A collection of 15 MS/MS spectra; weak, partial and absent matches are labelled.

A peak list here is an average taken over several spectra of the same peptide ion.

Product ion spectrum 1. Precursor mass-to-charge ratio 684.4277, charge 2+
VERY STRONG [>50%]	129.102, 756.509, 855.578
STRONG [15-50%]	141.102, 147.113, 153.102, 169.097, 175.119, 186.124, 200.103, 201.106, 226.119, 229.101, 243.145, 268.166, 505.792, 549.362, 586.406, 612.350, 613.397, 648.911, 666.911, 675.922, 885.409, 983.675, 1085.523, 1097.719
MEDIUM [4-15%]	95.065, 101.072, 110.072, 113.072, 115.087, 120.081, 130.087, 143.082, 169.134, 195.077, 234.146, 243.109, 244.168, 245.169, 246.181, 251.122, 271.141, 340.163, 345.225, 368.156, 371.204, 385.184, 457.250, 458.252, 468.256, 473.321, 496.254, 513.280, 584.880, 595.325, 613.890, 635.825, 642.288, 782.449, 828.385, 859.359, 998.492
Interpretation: AAGANKVAVIKAVR (prob. 99%)
Calculated mass: 1366.8409 Da
Bond coverage: 11 of 13
From protein: Large ribosomal subunit protein bL12 (rplL, P0A7K2)
Fragment matches: y1 = 175.12, y3 = 345.23, y4 = 473.32, y5 = 586.41, y7 = 756.51, y8 = 855.58, y9 = 983.68, y10 = 1097.72, y10^2 = 549.36, y11^2 = 584.88, y12^2 = 613.40, y13^2 = 648.91, b2 = 143.08, b3 = 200.10, b4 = 271.14, b5 = 385.18, b6 = 513.28, b7 = 612.35, b9 = 782.45, b5-NH3 = 368.16, b6-NH3 = 496.25, b7-NH3 = 595.33, a2 = 115.09, a4 = 243.15, precursor-NH3^2 = 675.92, GAN internal = 243.11, GANK internal = 371.20, y12^2 13C = 613.89

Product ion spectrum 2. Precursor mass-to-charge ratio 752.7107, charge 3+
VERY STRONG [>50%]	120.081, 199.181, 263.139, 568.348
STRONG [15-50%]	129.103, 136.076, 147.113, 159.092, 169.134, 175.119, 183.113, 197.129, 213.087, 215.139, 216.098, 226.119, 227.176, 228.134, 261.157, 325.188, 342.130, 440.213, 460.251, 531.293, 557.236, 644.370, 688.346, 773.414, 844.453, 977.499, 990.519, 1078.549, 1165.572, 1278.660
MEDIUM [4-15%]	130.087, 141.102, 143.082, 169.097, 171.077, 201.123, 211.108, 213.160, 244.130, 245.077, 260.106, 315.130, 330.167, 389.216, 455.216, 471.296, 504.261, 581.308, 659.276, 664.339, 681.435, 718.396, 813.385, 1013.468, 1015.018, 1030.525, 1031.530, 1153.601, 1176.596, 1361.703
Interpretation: AMSELLGEAPVQDAAEIAAQNK (prob. 90%)
Calculated mass: 2255.1104 Da
Bond coverage: 9 of 21
From protein: PTS system N-acetylmuramic acid-specific EIIBC component (murP, P77272)
Fragment matches: y1 = 147.11, y2 = 261.16, y3 = 389.22, y4 = 460.25, y5 = 531.29, y6 = 644.37, y7 = 773.41, y8 = 844.45, y10 = 1030.53, y1-H2O = 129.10, y1-NH3 = 130.09, y2-NH3 = 244.13, b8-H2O = 813.39, y10 13C = 1031.53

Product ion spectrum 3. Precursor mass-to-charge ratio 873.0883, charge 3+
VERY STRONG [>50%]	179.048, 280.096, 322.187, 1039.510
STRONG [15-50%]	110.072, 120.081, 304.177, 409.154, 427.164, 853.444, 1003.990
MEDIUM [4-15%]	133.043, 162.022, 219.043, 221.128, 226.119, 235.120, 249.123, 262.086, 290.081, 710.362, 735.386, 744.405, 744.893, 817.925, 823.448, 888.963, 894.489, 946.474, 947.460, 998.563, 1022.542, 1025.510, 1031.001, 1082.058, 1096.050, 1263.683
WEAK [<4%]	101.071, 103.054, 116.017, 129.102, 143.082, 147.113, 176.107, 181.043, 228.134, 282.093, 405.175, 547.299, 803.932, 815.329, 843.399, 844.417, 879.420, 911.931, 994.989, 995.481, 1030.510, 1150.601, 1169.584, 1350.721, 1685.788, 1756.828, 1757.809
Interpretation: AIHPQYLAQQISHFAADDAIFTC[Carbamidomethyl] (prob. 99%)
Calculated mass: 2616.2431 Da
Bond coverage: 18 of 22
From protein: Pyruvate dehydrogenase [ubiquinone] (poxB, P07003)
Fragment matches: y1 = 179.05, y2 = 280.10, y3 = 427.16, b3 = 322.19, b5 = 547.30, b6 = 710.36, b7 = 823.45, b8 = 894.49, b9 = 1022.54, b10 = 1150.60, b11 = 1263.68, b12 = 1350.72, b14^2 = 817.93, b15^2 = 853.44, b16^2 = 888.96, b17^2 = 946.47, b18^2 = 1003.99, b19^2 = 1039.51, b20^2 = 1096.05, b21^2 = 1169.58, y2-H2O = 262.09, y3-H2O = 409.15, b3-H2O = 304.18, b13-H2O^2 = 735.39, b18-H2O^2 = 994.99, b18-NH3^2 = 995.48, b19-H2O^2 = 1030.51, b19-NH3^2 = 1031.00, AA internal = 143.08, FT-CO internal = 221.13, PQ internal = 226.12, HP internal = 235.12, FT internal = 249.12, FAAD internal = 405.18, Q immonium = 101.07, H immonium = 110.07, F immonium = 120.08, C(cam) immonium = 133.04

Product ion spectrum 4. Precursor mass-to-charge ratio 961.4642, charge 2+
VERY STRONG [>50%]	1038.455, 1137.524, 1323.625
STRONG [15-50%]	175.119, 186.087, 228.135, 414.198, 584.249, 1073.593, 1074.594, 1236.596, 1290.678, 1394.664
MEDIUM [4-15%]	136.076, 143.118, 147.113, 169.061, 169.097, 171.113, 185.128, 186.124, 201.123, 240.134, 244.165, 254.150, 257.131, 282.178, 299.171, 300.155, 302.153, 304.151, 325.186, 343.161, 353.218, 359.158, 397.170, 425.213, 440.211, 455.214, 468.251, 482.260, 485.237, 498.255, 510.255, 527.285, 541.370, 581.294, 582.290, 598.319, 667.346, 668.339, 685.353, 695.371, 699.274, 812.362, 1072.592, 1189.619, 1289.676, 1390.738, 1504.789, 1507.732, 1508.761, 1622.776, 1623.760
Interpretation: AN[Deamidated]LDLASVVPELDMYDR (prob. 99%)
Calculated mass: 1920.9139 Da
Bond coverage: 11 of 16
From protein: Glucose-1-phosphate adenylyltransferase (glgC, P0A6V1)
Fragment matches: y1 = 175.12, y4 = 584.25, y5 = 699.27, y6 = 812.36, y8 = 1038.46, y9 = 1137.52, y10 = 1236.60, y11 = 1323.63, y12 = 1394.66, y13 = 1507.73, y14 = 1622.78, b3 = 300.16, b2-H2O = 169.06, b4-H2O = 397.17, b5-H2O = 510.26, b6-H2O = 581.29, LA internal = 185.13, PELD internal = 455.21, Y immonium = 136.08, y14 13C = 1623.76

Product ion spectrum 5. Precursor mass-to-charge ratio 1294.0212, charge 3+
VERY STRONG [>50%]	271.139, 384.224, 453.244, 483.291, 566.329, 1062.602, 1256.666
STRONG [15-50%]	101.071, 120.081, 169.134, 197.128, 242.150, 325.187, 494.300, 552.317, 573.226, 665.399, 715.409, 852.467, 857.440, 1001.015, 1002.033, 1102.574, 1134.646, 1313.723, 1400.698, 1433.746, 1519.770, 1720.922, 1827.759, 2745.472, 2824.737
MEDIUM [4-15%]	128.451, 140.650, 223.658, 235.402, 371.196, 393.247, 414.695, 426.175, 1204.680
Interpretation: AAQLVSIEWQELPVITTPEAALAEDAAPIHNGGNLLK (prob. 90%)
Calculated mass: 3879.0418 Da
Bond coverage: 10 of 36
From protein: Putative xanthine dehydrogenase molybdenum-binding subunit XdhA (xdhA, Q46799)
Fragment matches: y7 = 715.41, y8 = 852.47, y10 = 1062.60, y12 = 1204.68, y15 = 1519.77, y20^2 = 1001.02, y25^2 = 1256.67, b3 = 271.14, b4 = 384.22, b5 = 483.29, b6-H2O = 552.32, b7-H2O = 665.40, PV-CO internal = 169.13, PV internal = 197.13, QL internal = 242.15, QEL internal = 371.20, EWQE internal = 573.23, Q immonium = 101.07

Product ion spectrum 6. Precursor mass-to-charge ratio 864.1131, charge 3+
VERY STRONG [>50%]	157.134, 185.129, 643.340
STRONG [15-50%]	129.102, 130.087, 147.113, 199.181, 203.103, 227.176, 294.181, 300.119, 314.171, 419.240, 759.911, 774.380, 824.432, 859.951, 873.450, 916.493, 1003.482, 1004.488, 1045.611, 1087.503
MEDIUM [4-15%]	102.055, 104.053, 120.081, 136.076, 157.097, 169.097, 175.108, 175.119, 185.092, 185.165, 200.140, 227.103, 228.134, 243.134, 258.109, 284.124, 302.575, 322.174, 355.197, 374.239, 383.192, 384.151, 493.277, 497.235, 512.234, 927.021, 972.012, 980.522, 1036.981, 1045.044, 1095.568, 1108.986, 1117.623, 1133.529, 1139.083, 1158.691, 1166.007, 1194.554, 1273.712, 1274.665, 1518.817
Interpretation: ALESTEQLAESSADLPKDIVAQFK (prob. 99%)
Calculated mass: 2589.3174 Da
Bond coverage: 15 of 23
Fragment matches: y1 = 147.11, y2 = 294.18, y4 = 493.28, y9 = 1045.61, y10 = 1158.69, y11 = 1273.71, y14 = 1518.82, y14^2 = 759.91, y15^2 = 824.43, y16^2 = 859.95, y17^2 = 916.49, y18^2 = 980.52, y19^2 = 1045.04, y20^2 = 1095.57, y21^2 = 1139.08, b2 = 185.13, b3 = 314.17, y1-H2O = 129.10, y1-NH3 = 130.09, y18-NH3^2 = 972.01, b4-H2O = 383.19, a2 = 157.13, LE internal = 243.13, EQ internal = 258.11, E immonium = 102.06, F immonium = 120.08

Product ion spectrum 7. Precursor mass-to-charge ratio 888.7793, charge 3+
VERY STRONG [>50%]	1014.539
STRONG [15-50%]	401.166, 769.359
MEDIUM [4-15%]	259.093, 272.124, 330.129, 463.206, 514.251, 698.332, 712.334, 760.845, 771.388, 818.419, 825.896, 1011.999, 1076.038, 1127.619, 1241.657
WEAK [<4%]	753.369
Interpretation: AAEEIKELC[Carbamidomethyl]QNHNIPVELIQC[Carbamidomethyl]R (prob. 90%)
Calculated mass: 2663.3160 Da
Bond coverage: 10 of 21
From protein: PTS system galactitol-specific EIIB component (gatB, P37188)
Fragment matches: y3 = 463.21, y6 = 818.42, y8 = 1014.54, y9 = 1127.62, y10 = 1241.66, y16^2 = 1012.00, y17^2 = 1076.04, b3 = 272.12, b4 = 401.17, b5 = 514.25, b7 = 771.39, b12^2 = 712.33, b13^2 = 769.36, b14^2 = 825.90, b7-H2O = 753.37, b13-NH3^2 = 760.85, EE internal = 259.09, AEE internal = 330.13

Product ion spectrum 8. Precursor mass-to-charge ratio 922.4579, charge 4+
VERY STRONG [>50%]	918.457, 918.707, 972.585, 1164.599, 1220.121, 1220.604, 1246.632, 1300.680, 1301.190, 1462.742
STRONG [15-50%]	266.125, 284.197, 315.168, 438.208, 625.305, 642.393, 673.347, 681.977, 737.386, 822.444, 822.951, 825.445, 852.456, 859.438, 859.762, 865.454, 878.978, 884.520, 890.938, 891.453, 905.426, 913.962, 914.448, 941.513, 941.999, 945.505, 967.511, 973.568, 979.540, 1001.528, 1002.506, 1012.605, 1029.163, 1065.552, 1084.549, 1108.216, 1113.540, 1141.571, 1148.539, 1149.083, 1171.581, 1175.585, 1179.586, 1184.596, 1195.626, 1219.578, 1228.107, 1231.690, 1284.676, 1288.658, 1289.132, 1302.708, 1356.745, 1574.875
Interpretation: AGHTAQVNWFHAAENGDVHAFADEVKELGLSLPR (prob. 90%)
Calculated mass: 3685.8026 Da
Bond coverage: 10 of 33
Fragment matches: y6 = 642.39, y8 = 884.52, y9 = 1012.61, y15^2 = 822.95, y16^2 = 891.45, y21^2 = 1148.54, y23^2 = 1219.58, b3 = 266.13, b5 = 438.21, b11^2 = 625.31, b33^3 = 1171.58, y22-NH3^2 = 1175.59

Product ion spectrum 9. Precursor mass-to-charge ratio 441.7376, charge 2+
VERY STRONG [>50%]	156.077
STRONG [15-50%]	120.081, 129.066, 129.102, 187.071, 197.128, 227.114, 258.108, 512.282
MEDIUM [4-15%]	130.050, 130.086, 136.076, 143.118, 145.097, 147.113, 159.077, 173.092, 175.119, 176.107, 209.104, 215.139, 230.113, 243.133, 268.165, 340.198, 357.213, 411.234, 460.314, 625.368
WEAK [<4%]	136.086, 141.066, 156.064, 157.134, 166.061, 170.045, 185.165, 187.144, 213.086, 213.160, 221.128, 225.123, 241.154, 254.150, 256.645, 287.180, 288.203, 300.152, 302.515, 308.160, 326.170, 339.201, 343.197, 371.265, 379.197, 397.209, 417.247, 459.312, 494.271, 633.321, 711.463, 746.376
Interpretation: AGEITALAH (prob. 99%)
Calculated mass: 881.4607 Da
Bond coverage: 7 of 8
Fragment matches: y1 = 156.08, y2 = 227.11, y3 = 340.20, y4 = 411.23, y5 = 512.28, y5^2 = 256.65, y6 = 625.37, b2 = 129.07, b3 = 258.11, y2-H2O = 209.10, y5-H2O = 494.27, a3 = 230.11, TA-CO internal = 145.10, GE-CO internal = 159.08, TA internal = 173.09, GE internal = 187.07, IT-CO internal = 187.14, IT-H2O internal = 197.13, IT internal = 215.14, EI-H2O internal = 225.12, EI internal = 243.13, GEI internal = 300.15, TALA internal = 357.21

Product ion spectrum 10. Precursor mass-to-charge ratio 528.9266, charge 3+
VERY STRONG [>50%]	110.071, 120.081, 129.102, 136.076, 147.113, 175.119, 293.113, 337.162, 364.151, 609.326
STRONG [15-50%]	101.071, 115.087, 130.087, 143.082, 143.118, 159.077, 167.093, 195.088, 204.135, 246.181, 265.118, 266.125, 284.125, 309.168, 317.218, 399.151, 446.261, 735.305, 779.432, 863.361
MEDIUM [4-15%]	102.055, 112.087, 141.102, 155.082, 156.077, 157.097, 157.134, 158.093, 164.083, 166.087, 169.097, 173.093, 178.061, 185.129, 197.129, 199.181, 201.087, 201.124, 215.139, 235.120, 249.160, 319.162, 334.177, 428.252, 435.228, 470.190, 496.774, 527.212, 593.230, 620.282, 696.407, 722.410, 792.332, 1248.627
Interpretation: AAGHPGEDAGLYEAVK (prob. 99%)
Calculated mass: 1583.7580 Da
Bond coverage: 11 of 15
From protein: Phosphoribosylformylglycinamidine synthase (purL, P15254)
Fragment matches: y1 = 147.11, y2 = 246.18, y3 = 317.22, y4 = 446.26, y5 = 609.33, y6 = 722.41, y7 = 779.43, b2 = 143.08, b4 = 337.16, b7 = 620.28, b8 = 735.31, b10 = 863.36, y1-H2O = 129.10, y1-NH3 = 130.09, y4-H2O = 428.25, a2 = 115.09, a4 = 309.17, PG internal = 155.08, GH-CO internal = 167.09, EA-CO internal = 173.09, GH internal = 195.09, EA internal = 201.09, HP internal = 235.12, YE-CO internal = 265.12, AGH internal = 266.13, PGE internal = 284.13, YE internal = 293.11, GLY internal = 334.18, YEA internal = 364.15, PGED internal = 399.15, PGEDA internal = 470.19, PGEDAG internal = 527.21, E immonium = 102.06, H immonium = 110.07, Y immonium = 136.08

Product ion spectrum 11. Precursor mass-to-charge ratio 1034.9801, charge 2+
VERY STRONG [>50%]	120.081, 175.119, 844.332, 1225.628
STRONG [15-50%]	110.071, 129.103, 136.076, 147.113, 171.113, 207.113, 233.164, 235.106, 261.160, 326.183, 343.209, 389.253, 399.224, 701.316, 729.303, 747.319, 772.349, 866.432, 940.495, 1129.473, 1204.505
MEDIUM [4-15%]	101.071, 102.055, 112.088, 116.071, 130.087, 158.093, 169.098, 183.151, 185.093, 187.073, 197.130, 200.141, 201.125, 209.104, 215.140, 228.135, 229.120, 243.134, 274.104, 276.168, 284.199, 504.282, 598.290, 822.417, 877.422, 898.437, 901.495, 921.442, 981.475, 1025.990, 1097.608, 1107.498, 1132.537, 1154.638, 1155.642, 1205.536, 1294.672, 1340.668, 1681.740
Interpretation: ANEEIDGDERPETSHLTR (prob. 90%)
Calculated mass: 2067.9457 Da
Bond coverage: 7 of 17
From protein: Dye-decolorizing peroxidase YfeX (yfeX, P76536)
Fragment matches: y1 = 175.12, y2 = 276.17, y3 = 389.25, y8 = 940.50, y10 = 1225.63, y11 = 1340.67, b7 = 729.30, b8 = 844.33, b10 = 1129.47, b14^2 = 772.35, a2 = 158.09, a7 = 701.32, precursor-H2O^2 = 1025.99, E immonium = 102.06, H immonium = 110.07, R-NH3 immonium = 112.09

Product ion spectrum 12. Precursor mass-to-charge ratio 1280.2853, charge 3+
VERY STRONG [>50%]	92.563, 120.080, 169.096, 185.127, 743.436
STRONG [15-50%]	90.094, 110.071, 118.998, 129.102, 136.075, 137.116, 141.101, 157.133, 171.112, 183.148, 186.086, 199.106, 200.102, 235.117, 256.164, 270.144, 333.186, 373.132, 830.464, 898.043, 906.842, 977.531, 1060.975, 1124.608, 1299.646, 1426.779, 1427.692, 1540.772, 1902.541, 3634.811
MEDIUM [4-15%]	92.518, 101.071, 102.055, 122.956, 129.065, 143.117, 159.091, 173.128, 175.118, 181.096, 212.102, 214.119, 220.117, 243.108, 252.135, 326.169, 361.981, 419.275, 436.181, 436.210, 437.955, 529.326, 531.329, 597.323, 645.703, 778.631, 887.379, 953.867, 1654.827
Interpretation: ALAMGGIFGGEHSGVNDETQN[Deamidated]VLLECAFFSPLSITGR (prob. 45%); alternatively ALAMGGIFGGEHSGVN[Deamidated]DETQNVLLECAFFSPLSITGR (prob. 40%)
From protein: Phenylalanine--tRNA ligase beta subunit (pheT, P07395)
Fragment matches (best match): y1 = 175.12, y3 = 333.19, y7 = 743.44, y8 = 830.46, y9 = 977.53, y10 = 1124.61, y13 = 1427.69, y14 = 1540.77, b2 = 185.13, b3 = 256.16, a2 = 157.13, Q immonium = 101.07, E immonium = 102.06, H immonium = 110.07, F immonium = 120.08

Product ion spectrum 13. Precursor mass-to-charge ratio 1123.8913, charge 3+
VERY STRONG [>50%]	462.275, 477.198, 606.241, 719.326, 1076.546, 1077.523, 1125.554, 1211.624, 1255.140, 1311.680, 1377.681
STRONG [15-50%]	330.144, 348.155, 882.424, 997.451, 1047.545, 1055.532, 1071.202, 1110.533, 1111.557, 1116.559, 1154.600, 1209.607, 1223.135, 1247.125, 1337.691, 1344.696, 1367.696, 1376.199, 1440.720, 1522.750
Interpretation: AAPSYEELSNSQELLETGIKVIDLM[Oxidation]C[Carbamidomethyl]PFAK (prob. 90%)
Calculated mass: 3368.6520 Da
Bond coverage: 13 of 29
From protein: ATP synthase subunit beta (atpD, P0ABB4)
Fragment matches: y4 = 462.28, y7 = 882.42, y8 = 997.45, y9 = 1110.53, y10 = 1209.61, y11 = 1337.69, y20^2 = 1154.60, y21^2 = 1211.62, y22^2 = 1255.14, y23^2 = 1311.68, y24^2 = 1376.20, y25^2 = 1440.72, y28^3 = 1076.55, y22-CH4SO^2 = 1223.14, y24-NH3^2 = 1367.70, NSQ internal = 330.14, PSY internal = 348.16, PSYE internal = 477.20, PSYEE internal = 606.24, PSYEEL internal = 719.33

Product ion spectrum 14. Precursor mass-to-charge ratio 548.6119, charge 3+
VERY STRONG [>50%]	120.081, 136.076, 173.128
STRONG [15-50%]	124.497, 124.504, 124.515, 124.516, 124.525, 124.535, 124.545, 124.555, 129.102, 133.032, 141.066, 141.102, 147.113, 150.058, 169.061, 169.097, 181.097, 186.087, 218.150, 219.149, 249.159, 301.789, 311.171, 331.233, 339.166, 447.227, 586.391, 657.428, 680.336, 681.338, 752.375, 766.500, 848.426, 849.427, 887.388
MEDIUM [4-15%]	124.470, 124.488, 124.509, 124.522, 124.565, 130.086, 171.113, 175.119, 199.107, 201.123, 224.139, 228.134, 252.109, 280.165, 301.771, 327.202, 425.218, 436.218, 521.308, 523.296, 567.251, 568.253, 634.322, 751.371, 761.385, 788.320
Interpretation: ANGLNHYLADKPTVM (prob. 90%)
Calculated mass: 1642.8137 Da
Bond coverage: 4 of 14
From protein: 7-cyano-7-deazaguanine synthase (queC, P77756)
Fragment matches: y1 = 150.06, y4 = 447.23, y7 = 761.39, b2 = 186.09, b2-NH3 = 169.06, b4-NH3 = 339.17, b7-H2O = 752.38, Y immonium = 136.08

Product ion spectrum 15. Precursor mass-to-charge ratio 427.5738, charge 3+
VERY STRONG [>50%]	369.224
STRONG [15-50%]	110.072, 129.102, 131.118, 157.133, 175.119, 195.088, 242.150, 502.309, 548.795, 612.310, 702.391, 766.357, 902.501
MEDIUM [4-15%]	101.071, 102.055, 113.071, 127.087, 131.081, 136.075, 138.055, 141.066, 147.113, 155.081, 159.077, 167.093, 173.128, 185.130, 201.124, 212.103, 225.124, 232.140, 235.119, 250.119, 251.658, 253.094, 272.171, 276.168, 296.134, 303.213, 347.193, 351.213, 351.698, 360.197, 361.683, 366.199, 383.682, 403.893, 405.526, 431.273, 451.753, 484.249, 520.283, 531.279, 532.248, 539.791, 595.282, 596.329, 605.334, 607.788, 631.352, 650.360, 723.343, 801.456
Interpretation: ALGHTVAEAQKR (prob. 99%)
Calculated mass: 1279.6997 Da
Bond coverage: 11 of 11
From protein: Phosphoribosylamine--glycine ligase (purD, P15640)
Fragment matches: y1 = 175.12, y2 = 303.21, y3 = 431.27, y4 = 502.31, y4^2 = 251.66, y5 = 631.35, y6 = 702.39, y6^2 = 351.70, y7 = 801.46, y8 = 902.50, y8^2 = 451.75, y9^2 = 520.28, y9^3 = 347.19, y10^2 = 548.80, y10^3 = 366.20, y11^2 = 605.33, y11^3 = 403.89, b2 = 185.13, b3 = 242.15, b7 = 650.36, y10-H2O^2 = 539.79, y11-H2O^2 = 596.33, a2 = 157.13, GHT internal = 296.13, Q immonium = 101.07, E immonium = 102.06, H immonium = 110.07

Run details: Sampled organism(s): Escherichia coli. Dissociation method: HCD.